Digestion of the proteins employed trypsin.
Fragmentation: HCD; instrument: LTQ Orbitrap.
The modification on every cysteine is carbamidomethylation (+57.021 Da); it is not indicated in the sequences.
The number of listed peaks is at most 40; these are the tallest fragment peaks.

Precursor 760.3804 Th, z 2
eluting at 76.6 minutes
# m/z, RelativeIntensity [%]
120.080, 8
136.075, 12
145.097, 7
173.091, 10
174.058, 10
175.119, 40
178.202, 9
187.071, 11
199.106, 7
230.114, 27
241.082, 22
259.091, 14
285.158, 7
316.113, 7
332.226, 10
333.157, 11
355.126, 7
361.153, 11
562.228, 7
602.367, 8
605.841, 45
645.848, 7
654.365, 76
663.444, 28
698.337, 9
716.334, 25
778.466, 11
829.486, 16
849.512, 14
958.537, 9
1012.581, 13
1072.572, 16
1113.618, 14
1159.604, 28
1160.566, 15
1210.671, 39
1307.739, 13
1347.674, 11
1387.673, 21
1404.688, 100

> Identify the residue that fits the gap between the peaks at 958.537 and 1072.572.
Gap 114.035: asparagine (N), residue mass 114.043.

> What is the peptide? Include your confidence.
1. [Dimethyl]-SGGMSNELNNIISR - 90%

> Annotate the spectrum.
145.097: a2
173.091: b2
175.119: y1
230.114: b3
333.157: a4
361.153: b4
562.228: b6
602.367: y5
829.486: y7
958.537: y8
1072.572: y9
1159.604: y10
1347.674: y12
1387.673: y13-NH3
1404.688: y13

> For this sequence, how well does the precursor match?
m/z calculated: 760.3803. Resulting error: +0.1 ppm.

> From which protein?
ATP-citrate synthase (Acly, Q91V92), residues 653 to 666.

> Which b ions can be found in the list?
b2, b3, b4 and b6.